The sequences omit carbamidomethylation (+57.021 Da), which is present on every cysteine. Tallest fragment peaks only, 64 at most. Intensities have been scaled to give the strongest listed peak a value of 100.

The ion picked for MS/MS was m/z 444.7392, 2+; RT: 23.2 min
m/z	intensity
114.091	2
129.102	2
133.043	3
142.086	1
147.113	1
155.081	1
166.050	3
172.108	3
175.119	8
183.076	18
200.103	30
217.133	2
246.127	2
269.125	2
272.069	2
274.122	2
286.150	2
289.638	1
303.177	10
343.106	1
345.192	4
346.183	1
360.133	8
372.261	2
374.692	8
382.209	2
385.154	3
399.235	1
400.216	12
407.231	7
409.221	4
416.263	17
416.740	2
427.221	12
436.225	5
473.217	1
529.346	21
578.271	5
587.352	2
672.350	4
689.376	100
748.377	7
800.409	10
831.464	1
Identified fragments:
C(cam) immonium 133.04
a2 172.11
y1 175.12
b2-NH3 183.08
b2 200.10
int CL-CO 246.13
int CL 274.12
y2-NH3 286.15
y2 303.18
b3-NH3 343.11
y5^2 345.19
b3 360.13
y3-NH3 399.24
y6^2 409.22
y3 416.26
p-NH3^2 436.23
b4 473.22
y4 529.35
y5-NH3 672.35
y5 689.38
y6-NH3 800.41
Best match: AQCLLQR
ID confidence: 99%
Close rivals: nothing close
Molecular formula: C36H65N13O11S
Error: -1.0 ppm
Matched intensity: 76%
Cleavages seen: 6 of 6
Neutral mass: 887.464 Da

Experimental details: Experimental condition: run type: standard. The peptide ions were fragmented by HCD. Material: synthetic peptides.